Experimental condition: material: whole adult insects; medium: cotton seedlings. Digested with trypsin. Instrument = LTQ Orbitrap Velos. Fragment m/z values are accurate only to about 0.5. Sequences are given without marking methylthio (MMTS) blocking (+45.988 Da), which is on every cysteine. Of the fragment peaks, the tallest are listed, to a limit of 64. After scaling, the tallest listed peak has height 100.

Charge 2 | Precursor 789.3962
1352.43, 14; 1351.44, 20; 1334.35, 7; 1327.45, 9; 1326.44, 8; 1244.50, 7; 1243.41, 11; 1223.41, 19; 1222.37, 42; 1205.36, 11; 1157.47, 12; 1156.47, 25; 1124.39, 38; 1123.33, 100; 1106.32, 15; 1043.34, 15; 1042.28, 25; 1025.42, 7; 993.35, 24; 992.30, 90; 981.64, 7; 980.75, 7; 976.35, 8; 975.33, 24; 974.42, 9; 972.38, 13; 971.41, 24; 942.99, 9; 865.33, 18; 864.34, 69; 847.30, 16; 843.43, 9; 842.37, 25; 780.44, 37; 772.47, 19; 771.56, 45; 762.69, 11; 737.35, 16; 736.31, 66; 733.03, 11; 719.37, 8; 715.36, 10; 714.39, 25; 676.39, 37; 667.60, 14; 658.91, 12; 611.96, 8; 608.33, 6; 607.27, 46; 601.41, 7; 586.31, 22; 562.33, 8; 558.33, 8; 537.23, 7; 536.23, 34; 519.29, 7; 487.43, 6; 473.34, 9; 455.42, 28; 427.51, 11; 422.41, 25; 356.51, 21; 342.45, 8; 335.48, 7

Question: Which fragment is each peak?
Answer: 422.41 [y4], 536.23 [y5 +N], 607.27 [y6 +A], 736.31 [y7 +E], 864.34 [y8 +Q], 992.30 [y9 +Q], 1123.33 [y10 +M], 562.33 [y10^2], 1222.37 [y11 +V], 611.96 [y11^2], 1351.44 [y12 +E], 676.39 [y12^2], 733.03 [y13^2 +L], 455.42 [b4], 586.31 [b5 +M], 714.39 [b6 +Q], 842.37 [b7 +Q], 971.41 [b8 +E], 1042.28 [b9 +A], 1156.47 [b10 +N], 1243.41 [b11 +S], 519.29 [y5-NH3], 719.37 [y7-NH3], 847.30 [y8-NH3], 974.42 [y9-H2O], 975.33 [y9-NH3], 1106.32 [y10-NH3], 1334.35 [y12-NH3], 1025.42 [b9-NH3], 1326.44 [b12-H2O], 1327.45 [b12-NH3], 558.33 [a5], 780.44 [precursor-H2O^2], 537.23 [y5 M+1], 608.33 [y6 M+1], 715.36 [b6 M+1], 737.35 [y7 M+1], 843.43 [b7 M+1], 865.33 [y8 M+1], 972.38 [b8 M+1], 976.35 [y9-NH3 M+1], 993.35 [y9 M+1], 1043.34 [b9 M+1], 1124.39 [y10 M+1], 1157.47 [b10 M+1], 1223.41 [y11 M+1], 1244.50 [b11 M+1], 1352.43 [y12 M+1]

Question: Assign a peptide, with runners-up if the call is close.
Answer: ILEVMQQEANSTSK, confident, 99%